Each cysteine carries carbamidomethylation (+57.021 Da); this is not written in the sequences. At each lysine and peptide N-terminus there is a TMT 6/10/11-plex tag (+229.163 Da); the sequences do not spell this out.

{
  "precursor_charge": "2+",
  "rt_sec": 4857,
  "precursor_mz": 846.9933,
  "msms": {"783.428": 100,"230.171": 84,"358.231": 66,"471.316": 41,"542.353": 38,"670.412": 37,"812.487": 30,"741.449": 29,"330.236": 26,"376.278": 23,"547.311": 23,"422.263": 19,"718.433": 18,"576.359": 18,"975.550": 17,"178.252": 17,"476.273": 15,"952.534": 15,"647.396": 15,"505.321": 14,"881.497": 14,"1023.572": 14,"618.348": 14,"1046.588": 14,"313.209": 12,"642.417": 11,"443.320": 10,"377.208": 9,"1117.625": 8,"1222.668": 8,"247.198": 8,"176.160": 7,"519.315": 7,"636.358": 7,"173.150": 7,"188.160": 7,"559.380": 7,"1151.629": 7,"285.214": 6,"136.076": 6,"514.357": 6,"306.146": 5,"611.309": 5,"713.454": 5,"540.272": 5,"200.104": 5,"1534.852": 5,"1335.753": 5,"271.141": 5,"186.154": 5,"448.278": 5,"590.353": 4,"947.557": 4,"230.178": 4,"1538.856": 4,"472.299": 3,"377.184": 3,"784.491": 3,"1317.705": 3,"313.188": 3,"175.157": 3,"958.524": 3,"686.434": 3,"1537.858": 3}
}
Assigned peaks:
136.076,imm. Y
200.104,int AQ
230.171,tag ion
271.141,int AQA
306.146,int AAY
313.188,int LAQ
330.236,a1
358.231,b1
376.278,y1
377.184,int AAYA
443.320,a2
471.316,b2
505.321,y2
514.357,a3
542.353,b3
576.359,y3
642.417,a4
647.396,y4
670.412,b4
713.454,a5
718.433,y5
741.449,b5
784.491,a6
812.487,b6
881.497,y6
947.557,a7
952.534,y7
958.524,b7-NH3
975.550,b7
1023.572,y8
1046.588,b8
1117.625,b9
1151.629,y9
1222.668,y10
1317.705,b11
1335.753,y11
Best hit: QLAQAAYAAAEK (0.99)
PTMs: only the fixed ones
Mass error: +6.4 ppm
Backbone bonds with an ion: 11 of 11
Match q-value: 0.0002
Source protein: FMN-binding domain protein (Dhaf_3775, B8FRN1)
Protein's organism: Desulfitobacterium hafniense
Neutral mass: 1691.972 Da
Order taken from the database: none

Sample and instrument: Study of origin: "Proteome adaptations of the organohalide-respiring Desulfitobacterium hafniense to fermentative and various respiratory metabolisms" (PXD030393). Derived from Desulfitobacterium hafniense DCB-2. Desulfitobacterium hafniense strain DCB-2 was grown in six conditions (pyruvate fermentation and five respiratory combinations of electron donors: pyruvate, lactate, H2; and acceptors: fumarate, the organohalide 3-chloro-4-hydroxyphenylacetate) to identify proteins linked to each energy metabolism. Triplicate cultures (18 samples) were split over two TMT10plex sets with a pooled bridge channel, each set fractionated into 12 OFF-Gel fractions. The sample: strain: DCB-2; material: cells; extract: OFF-Gel peptide fraction; fraction: 07. Enzyme used for proteolysis: trypsin. Instrument = Orbitrap Fusion Lumos; fragmentation = HCD.